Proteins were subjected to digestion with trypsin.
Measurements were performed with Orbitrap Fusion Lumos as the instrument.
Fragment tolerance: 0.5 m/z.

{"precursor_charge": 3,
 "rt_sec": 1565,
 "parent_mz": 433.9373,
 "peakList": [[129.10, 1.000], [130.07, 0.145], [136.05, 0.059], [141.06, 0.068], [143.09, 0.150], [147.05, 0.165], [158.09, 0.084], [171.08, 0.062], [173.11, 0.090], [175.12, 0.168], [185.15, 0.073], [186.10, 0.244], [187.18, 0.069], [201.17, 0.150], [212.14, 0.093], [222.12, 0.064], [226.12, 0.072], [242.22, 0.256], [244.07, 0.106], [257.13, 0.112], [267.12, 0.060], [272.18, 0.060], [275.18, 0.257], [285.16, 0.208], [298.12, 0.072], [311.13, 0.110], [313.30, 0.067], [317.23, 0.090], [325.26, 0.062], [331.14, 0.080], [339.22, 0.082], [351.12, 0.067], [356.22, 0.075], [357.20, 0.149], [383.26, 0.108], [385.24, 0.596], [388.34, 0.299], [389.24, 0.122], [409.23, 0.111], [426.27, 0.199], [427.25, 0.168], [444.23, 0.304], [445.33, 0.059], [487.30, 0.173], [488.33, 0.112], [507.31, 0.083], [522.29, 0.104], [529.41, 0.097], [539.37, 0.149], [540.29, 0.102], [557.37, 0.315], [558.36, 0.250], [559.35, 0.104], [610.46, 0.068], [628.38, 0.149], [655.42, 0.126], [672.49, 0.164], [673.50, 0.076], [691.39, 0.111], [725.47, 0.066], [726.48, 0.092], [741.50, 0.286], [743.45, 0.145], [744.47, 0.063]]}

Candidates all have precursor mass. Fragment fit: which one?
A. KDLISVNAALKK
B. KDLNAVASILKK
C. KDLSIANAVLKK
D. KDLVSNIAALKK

Candidate C.

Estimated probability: 99%
Matched peaks: y1 = 147.05 | y2 = 275.18 | y3 = 388.34 | y4 = 487.30 | y5 = 558.36 | y6 = 672.49 | y7 = 743.45 | b2 = 244.07 | b3 = 357.20 | b4 = 444.23 | b5 = 557.37 | b6 = 628.38 | b11³⁺ = 385.24 | y1-H2O = 129.10 | y2-H2O = 257.13 | y6-NH3 = 655.42 | y7-NH3 = 726.48 | b2-H2O = 226.12 | b3-H2O = 339.22 | b4-H2O = 426.27 | b4+i = 445.33 | y5+i = 559.35 | y6+i = 673.50 | y7+i = 744.47